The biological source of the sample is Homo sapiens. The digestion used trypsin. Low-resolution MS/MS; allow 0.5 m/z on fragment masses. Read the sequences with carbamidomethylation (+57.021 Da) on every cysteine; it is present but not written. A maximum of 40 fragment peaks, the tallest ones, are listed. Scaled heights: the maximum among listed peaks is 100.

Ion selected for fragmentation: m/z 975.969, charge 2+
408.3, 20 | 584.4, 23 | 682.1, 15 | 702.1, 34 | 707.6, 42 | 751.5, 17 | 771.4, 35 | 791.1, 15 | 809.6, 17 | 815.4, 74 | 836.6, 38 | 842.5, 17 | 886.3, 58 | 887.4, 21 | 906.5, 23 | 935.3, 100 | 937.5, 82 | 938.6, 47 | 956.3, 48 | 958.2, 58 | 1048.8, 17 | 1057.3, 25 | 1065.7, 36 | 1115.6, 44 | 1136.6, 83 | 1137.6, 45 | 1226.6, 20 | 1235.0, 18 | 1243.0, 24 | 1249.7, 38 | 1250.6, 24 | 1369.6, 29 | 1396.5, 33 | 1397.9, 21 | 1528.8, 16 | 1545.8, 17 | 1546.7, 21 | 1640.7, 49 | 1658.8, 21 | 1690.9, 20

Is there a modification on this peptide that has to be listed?
Yes, record an acetaldehyde adduct on the N-terminus and oxidation on M2.

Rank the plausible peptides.
  [Delta:H(2)C(2)]-SM[Oxidation]FFFLAQTEQGDIFK (very likely)

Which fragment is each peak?
ion	m/z
y6	707.6
y7	836.6
y8	937.5
y9	1065.7
y10	1136.6
y11	1249.7
y12	1396.5
y14	1690.9
b3	408.3
b5	702.1
b6	815.4
b7	886.3
b9	1115.6
b10-H2O	1226.6
b14-NH3	1640.7
b7 iso1	887.4
y8 iso1	938.6
y10 iso1	1137.6
y11 iso1	1250.6

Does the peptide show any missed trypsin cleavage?
Count: 0.

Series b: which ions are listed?
b3, b5, b6, b7 and b9.

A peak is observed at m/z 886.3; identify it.
That's b7 at m/z 886.3, in other words the first 7 residues (SMFFFLA), charge 1+.

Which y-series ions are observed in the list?
y6, y7, y8, y9, y10, y11, y12 and y14.